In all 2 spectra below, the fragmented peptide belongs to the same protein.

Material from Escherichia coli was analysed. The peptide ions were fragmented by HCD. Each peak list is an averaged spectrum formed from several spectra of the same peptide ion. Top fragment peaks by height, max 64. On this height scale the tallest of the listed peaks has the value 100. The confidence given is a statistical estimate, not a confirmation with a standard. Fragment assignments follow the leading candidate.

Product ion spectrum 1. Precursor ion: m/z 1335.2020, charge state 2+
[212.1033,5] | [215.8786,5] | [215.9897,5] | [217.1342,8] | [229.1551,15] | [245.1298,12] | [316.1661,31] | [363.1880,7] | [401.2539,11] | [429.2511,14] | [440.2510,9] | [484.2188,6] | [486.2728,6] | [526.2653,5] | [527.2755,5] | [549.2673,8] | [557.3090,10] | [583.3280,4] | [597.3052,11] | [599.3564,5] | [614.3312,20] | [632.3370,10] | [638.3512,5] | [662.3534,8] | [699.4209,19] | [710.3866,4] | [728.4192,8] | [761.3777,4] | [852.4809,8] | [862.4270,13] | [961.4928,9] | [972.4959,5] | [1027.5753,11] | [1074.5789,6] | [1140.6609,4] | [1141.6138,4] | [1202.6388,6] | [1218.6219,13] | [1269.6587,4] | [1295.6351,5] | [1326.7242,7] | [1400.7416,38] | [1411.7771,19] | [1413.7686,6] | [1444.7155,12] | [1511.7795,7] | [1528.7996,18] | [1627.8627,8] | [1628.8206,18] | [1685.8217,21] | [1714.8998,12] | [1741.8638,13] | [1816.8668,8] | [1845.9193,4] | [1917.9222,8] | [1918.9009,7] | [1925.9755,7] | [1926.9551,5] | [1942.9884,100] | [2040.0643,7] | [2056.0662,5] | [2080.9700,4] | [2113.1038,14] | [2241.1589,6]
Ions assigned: 217.13: a2+, 245.13: b2+, 316.17: b3+, 401.25: a4+, 429.25: b4+, 440.25: internal PTQL, 557.31: b5+, 597.31: b6-NH3+, 614.33: b6+, 632.34: y5+, 710.39: b7-NH3+, 761.38: y6+, 862.43: y7+, 961.49: y8+, 1074.58: y9+, 1141.61: b11+, 1202.64: y10+, 1269.66: b12+, 1400.74: y12+, 1511.78: y13-NH3+, 1528.80: y13+, 1627.86: y14+, 1714.90: y15+, 1845.92: y16+, 1925.98: y17-NH3+, 1926.96: y17-NH3+ 13C, 1942.99: y17+, 2056.07: y18+, 2113.10: y19+, 2241.16: y20+
Putative peptide: PFAIQGLPMSVQPTQLVTETLNER - 99%

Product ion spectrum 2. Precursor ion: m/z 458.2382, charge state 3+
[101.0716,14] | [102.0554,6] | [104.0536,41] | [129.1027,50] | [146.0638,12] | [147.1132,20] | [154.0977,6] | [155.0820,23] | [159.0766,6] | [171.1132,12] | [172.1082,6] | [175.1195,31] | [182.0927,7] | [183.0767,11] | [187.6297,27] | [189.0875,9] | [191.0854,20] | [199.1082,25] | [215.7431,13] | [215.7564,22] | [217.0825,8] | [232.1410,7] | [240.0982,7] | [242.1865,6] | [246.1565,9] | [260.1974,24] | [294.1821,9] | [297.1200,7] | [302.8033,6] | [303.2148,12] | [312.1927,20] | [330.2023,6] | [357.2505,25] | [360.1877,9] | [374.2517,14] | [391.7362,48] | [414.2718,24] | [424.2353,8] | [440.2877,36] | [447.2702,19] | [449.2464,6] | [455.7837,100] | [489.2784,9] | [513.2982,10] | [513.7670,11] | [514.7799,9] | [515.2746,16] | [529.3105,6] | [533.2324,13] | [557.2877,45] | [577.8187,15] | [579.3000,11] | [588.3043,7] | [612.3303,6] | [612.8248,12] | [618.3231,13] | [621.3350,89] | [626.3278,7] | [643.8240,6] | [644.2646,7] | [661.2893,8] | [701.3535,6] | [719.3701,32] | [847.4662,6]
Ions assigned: 102.06: imm. E, 104.05: imm. M, 129.10: y1-H2O+, 147.11: y1+, 191.09: a2+, 303.21: y2+, 447.27: y7-NH3++, 455.78: y7++, 513.30: y8++, 529.31: y4+, 577.82: y9++, 612.33: y10-H2O++, 612.82: y10-NH3++, 621.34: y10++
Putative peptide: MSEDPKRPERK - 99%

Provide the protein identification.
Chromosome partition protein MukB (mukB, P22523).

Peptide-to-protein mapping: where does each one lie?
PFAIQGLPMSVQPTQLVTETLNER (120-143), MSEDPKRPERK (1173-1183).

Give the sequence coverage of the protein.
Covered residues: 35/1486 (2%).